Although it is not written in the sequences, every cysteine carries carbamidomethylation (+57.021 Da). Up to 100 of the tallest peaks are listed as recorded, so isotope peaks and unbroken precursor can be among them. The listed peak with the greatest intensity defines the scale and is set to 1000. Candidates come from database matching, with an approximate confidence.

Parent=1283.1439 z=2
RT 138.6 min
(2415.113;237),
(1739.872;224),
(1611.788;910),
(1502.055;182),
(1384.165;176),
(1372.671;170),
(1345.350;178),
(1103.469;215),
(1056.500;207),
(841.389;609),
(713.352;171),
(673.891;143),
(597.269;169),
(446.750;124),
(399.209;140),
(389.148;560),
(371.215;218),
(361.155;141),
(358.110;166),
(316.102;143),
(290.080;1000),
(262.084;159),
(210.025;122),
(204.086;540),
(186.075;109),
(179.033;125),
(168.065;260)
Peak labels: y6 = 841.389 | y8 = 1103.469 | y11 = 1372.671 | y14 = 1611.788 | y15 = 1739.872 | y12-H2O++ = 713.352 | b6-NH3 = 597.269 | internal-PMGL = 399.209
Best candidate: QISPMGLVQPAAAVVFDYYNPER
How sure: possible
Not ruled out: nothing close
Neutral mass: 2564.273 Da

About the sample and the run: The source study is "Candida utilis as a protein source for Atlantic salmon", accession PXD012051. Taxonomy: Salmo salar. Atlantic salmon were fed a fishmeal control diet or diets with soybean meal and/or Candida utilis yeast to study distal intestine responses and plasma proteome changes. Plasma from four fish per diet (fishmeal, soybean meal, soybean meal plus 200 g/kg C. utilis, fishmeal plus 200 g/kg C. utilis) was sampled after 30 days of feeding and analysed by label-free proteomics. Experimental condition: material: blood plasma. Proteolytic enzyme: trypsin. Data were collected on Q Exactive.